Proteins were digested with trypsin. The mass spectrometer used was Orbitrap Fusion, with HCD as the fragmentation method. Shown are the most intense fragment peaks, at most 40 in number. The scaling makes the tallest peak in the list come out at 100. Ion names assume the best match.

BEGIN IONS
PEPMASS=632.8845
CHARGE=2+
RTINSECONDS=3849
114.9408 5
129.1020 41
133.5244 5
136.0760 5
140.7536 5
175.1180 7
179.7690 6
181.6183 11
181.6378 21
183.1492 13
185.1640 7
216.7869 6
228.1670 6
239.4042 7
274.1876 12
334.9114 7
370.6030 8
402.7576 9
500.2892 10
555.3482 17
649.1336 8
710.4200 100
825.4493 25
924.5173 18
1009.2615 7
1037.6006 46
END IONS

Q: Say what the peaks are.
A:
- 175.12: y1
- 274.19: y2
- 500.29: y4
- 710.42: y6
- 825.45: y7
- 924.52: y8
- 1037.60: y9
- 228.17: b2
- 555.35: b5

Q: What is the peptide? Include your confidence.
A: KVLVDPIPEVR
Confidence: confident, 99%
Not ruled out: none close

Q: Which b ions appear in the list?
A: b2 and b5.